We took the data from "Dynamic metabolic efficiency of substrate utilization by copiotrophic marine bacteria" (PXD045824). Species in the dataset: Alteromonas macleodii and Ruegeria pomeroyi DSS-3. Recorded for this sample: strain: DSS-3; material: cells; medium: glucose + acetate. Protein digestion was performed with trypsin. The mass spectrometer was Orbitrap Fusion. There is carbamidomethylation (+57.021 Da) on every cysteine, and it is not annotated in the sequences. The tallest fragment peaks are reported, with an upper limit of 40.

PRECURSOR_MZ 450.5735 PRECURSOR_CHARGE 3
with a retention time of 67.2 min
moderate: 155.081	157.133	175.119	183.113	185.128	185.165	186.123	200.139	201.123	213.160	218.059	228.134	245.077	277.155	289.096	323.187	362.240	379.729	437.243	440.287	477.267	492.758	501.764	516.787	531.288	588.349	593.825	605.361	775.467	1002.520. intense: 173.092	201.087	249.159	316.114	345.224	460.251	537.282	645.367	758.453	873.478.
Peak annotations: y1+ +R (175.119), y3+ +GI (345.224), y4+ +D (460.251), y5+ +K (588.349), y6+ +G (645.367), y6++ (323.187), y7+ +L (758.453), y7++ (379.729), y8+ +D (873.478), y8++ (437.243), y9+ +E (1002.520), y9++ (501.764), y10++ +A (537.282), y11++ +L (593.825), b2+ +YL (277.155), y9-H2O++ (492.758), a2+ (249.159), LA-CO internal (157.133), AE-CO internal (173.092), LA internal (185.128), GK internal (186.123), AE internal (201.087), ED internal (245.077), AED internal (316.114)
First choice: YLAEDLGKDGIR
Match probability: 99%
Next best: -
Mods: none
Molecular formula: C59H96N16O20
Calculated mass: 1348.6987 Da
Precursor mass error: -0.0 ppm
Backbone bonds with an ion: 10 of 11
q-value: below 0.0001
Protein: Enoyl-[acyl-carrier-protein] reductase [NADH] (fabI-2, Q5LRI6)
Position in protein: 173-184
Species: Ruegeria pomeroyi
Observed mass: 1348.699 Da
Apparently also in the isolation window: IVLNIGCGAEAVKDSKK (4+, m/z 451.25): b2+ (213.160), y3+ (362.240), b4+ (440.287), y4+ (477.267), y5+ (605.361), y7+ (775.467)